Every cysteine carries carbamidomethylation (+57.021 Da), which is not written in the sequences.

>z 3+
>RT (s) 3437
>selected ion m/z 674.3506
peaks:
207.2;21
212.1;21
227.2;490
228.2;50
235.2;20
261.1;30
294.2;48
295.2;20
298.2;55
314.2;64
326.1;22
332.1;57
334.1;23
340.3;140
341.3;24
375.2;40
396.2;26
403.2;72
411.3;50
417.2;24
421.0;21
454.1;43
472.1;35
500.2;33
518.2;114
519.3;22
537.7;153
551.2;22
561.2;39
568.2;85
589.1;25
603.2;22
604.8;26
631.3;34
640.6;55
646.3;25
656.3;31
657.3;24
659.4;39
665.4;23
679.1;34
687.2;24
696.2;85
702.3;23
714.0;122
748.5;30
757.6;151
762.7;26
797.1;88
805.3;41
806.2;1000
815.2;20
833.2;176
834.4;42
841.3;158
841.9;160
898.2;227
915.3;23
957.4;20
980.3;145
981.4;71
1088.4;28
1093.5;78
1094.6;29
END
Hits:
#1 IIIAPSFADIFHQNCFK, 99%
Modifications: only the fixed ones; Molecular formula: C95H141N23O24S; Matched intensity: 67%; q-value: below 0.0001; Protein: 3-isopropylmalate dehydratase small subunit (leuD, P94568); Residues: 97-113; Organism: Bacillus subtilis; Observed mass: 2020.030 Da
Marked peaks: b2+ = 227.2 | y2+ = 294.2 | b3+ = 340.3 | b4+ = 411.3 | y3+ = 454.1 | y13+++ = 537.7 | y4-NH3+ = 551.2 | y4+ = 568.2 | y9++ = 604.8 | y5+ = 696.2 | y11++ = 714.0 | y12++ = 757.6 | y13++ = 806.2 | y6+ = 833.2 | y6+ isotope = 834.4 | y14++ = 841.3 | y15++ = 898.2 | y7+ = 980.3 | y7+ isotope = 981.4 | y8+ = 1093.5 | y8+ isotope = 1094.6

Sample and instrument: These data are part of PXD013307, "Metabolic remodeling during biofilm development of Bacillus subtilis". The sample was sourced from Bacillus subtilis subsp. subtilis NCIB 3610 = ATCC 6051 = DSM 10. Recorded for this sample: strain: NCIB 3610; material: pellicle biofilm cells; time: 28 h. The proteins had been digested by trypsin. Fragmented using HCD. Fragments were measured at unit resolution, so match them within 0.5 m/z.